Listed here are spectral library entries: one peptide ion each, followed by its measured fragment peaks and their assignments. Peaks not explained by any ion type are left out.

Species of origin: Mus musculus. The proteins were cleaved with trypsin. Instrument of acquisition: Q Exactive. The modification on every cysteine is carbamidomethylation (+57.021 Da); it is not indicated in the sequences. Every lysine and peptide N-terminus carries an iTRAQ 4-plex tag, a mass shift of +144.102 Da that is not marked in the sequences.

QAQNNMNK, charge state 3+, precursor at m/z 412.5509
-----
101.071; 62 = imm Q
104.053; 189 = imm M
145.108; 468 = intact tag
245.173; 110 = a1
273.168; 484 = b1
291.215; 1000 = y1
327.179; 95 = b2-NH3
344.205; 336 = b2
387.248; 83 = y2-H2O
388.231; 426 = y2-NH3
405.258; 869 = y2
444.272; 100 = a3
472.265; 415 = b3
536.296; 174 = y3
569.279; 92 = b4-NH3
586.307; 451 = b4
683.323; 153 = b5-NH3
700.350; 230 = b5
-----
Match confidence: 0.99

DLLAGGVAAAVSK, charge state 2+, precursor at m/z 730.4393
-----
145.108; 286 = intact tag
214.119; 79 = internal GGV
260.136; 918 = b1
285.156; 91 = internal AGGV
291.215; 529 = y1
345.225; 244 = a2
373.220; 1000 = b2
378.247; 931 = y2
458.310; 393 = a3
477.315; 376 = y3
486.305; 670 = b3
548.353; 331 = y4
557.342; 260 = b4
614.361; 112 = b5
619.390; 276 = y5
671.385; 326 = b6
690.427; 323 = y6
770.453; 171 = b7
841.491; 135 = b8
846.517; 115 = y8
903.539; 359 = y9
974.576; 342 = y10
1087.660; 99 = y11
-----
Match confidence: 0.99

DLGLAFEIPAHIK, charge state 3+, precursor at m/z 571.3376
-----
102.055; 107 = imm E
110.071; 277 = imm H
120.081; 546 = imm F
145.109; 158 = intact tag
260.136; 117 = b1
271.183; 475 = y3^2+
277.118; 86 = internal FE
291.215; 754 = y1
306.156; 214 = internal PAH
306.701; 102 = y4^2+
355.227; 295 = y5^2+
373.220; 65 = b2
404.299; 672 = y2
419.240; 91 = internal IPAH
430.242; 317 = b3
515.332; 233 = a4
541.358; 329 = y3
543.326; 589 = b4
612.397; 168 = y4
614.363; 1000 = b5
709.449; 591 = y5
733.440; 107 = a6
761.432; 326 = b6
890.474; 414 = b7
-----
Match confidence: 0.99

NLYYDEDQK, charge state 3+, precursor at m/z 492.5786
-----
102.055; 114 = imm E
136.076; 1000 = imm Y
145.108; 240 = intact tag
201.627; 55 = y2-NH3^2+
217.082; 90 = internal DE-CO
227.066; 66 = internal DE-H2O
245.077; 103 = internal DE
259.152; 353 = b1
279.097; 99 = internal YD
291.215; 816 = y1
344.241; 130 = a2
372.236; 625 = b2
401.264; 148 = y2-H2O
402.246; 639 = y2-NH3
419.274; 261 = y2
507.305; 323 = a3
534.301; 200 = y3
535.300; 525 = b3
645.334; 86 = y4-H2O
663.343; 60 = y4
698.364; 68 = b4
813.391; 188 = b5
-----
Match confidence: 0.99